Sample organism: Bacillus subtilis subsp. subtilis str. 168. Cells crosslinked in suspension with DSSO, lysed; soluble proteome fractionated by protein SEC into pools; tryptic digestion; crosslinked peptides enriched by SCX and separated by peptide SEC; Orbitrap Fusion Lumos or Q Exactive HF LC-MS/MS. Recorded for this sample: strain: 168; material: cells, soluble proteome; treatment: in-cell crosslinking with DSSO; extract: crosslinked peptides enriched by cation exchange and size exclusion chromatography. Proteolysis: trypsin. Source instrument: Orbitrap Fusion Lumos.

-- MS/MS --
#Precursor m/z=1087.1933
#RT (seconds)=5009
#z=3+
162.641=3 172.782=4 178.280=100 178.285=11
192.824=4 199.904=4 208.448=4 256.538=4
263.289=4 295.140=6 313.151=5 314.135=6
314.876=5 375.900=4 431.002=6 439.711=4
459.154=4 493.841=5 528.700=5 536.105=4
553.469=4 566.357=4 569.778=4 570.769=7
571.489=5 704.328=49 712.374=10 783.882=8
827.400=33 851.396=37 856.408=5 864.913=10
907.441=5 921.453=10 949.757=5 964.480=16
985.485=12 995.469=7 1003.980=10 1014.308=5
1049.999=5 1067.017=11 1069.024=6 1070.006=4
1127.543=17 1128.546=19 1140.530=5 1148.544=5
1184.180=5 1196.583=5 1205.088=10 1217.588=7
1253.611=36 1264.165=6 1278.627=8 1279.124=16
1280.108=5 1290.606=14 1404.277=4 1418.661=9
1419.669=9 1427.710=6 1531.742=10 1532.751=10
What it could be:
1. ARDVQAADPDTLPNTYLQYYLFPDDMVK: high
Modified residues: none
Monoisotopic mass: 3258.5543 Da
Mass error: +1.1 ppm
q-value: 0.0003
Source protein: Maltose-6'-phosphate glucosidase (glvA, P54716)
Location: 250-277
Protein's organism: Bacillus subtilis
Measured neutral mass: 3258.558 Da
Fragment ions:
704.328  y6+
851.396  y7+
964.480  y8+
1127.543  y9+
1290.606  y10+
1418.661  y11+
1531.742  y12+
1003.980  y16++
712.374  b7+
827.400  b8+
1140.530  b11+
570.769  b11++
1253.611  b12+
864.913  b16++
921.453  b17++
985.485  b18++
1067.017  b19++
1148.544  b20++
1205.088  b21++
1278.627  b22++
995.469  y16-NH3++
1196.583  b21-NH3++
295.140  internal PNT-H2O
313.151  internal PNT
314.135  internal PDT
459.154  internal PDDM
1128.546  y9+ 13C
1279.124  b22++ 13C
1419.669  y11+ 13C
1532.751  y12+ 13C